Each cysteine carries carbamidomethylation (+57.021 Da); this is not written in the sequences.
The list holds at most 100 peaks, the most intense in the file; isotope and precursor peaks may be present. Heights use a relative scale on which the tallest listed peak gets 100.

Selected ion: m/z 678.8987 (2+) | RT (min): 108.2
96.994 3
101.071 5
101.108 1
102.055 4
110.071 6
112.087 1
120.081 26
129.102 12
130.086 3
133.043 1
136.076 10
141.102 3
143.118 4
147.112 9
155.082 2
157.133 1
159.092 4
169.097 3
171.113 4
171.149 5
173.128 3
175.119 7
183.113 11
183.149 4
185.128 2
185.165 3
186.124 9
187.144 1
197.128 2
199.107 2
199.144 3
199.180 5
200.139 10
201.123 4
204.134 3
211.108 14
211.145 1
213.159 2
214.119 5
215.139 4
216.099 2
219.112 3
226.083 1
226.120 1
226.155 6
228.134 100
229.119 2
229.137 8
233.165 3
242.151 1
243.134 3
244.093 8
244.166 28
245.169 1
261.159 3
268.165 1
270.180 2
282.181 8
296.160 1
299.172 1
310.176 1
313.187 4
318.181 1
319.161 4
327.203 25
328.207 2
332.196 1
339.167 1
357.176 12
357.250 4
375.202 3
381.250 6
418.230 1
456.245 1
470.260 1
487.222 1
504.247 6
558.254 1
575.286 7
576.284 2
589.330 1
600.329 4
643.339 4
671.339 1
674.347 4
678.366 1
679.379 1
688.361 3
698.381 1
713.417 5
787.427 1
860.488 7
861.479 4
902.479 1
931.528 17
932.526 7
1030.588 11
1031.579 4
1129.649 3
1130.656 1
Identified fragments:
ion	m/z
y1	147.112
y2	244.166
y3	357.250
y5	600.329
y6	713.417
y7	860.488
y8	931.528
y9	1030.588
y10	1129.649
b2	228.134
b3	327.203
y1-H2O	129.102
y1-NH3	130.086
y2-H2O	226.155
b2-NH3	211.108
b3-NH3	310.176
a2	200.139
int VA-CO	143.118
int VA	171.113
int VV-CO	171.149
int LP-CO	183.149
int NV-CO	186.124
int VV	199.144
int LP	211.145
int NV	214.119
int EL-CO	215.139
int NE-CO	216.099
int AF	219.112
int NE-H2O	226.083
int FL-CO	233.165
int EL	243.134
int NE	244.093
int FL	261.159
int VVA	270.180
int NVV	313.187
int VAF	318.181
int AFL	332.196
int LNE-H2O	339.167
int LNE	357.176
int FLN	375.202
int LNEL	470.260
int FLNE	504.247
imm(K)	101.108
imm(E)	102.055
imm(F)	120.081
b2 isotope	229.137
y2 isotope	245.169
b3 isotope	328.207
y8 isotope	932.526
y10 isotope	1130.656
Sequence: LNVVAFLNELPK (almost certain)
Modified residues: none | Formula: C64H105N15O17 | Calculated monoisotopic mass: 1355.7813 Da | Error: +1.1 ppm | Protein: Nuclear RNA export factor 1 (NXF1, Q9UBU9) | Position in protein: 460-471 | Species: Homo sapiens | Measured neutral mass: 1355.783 Da | Residues whose order the peaks leave open: L1-N2, N8-E9

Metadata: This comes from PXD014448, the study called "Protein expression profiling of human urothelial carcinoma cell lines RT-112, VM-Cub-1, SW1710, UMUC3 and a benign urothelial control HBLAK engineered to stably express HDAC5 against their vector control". The sample material stems from Homo sapiens. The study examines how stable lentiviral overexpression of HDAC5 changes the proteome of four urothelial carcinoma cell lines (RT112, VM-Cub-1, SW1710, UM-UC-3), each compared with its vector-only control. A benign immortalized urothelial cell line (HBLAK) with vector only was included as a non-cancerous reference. The sample was digested using trypsin. The instrument was Q Exactive, and the fragmentation method was HCD.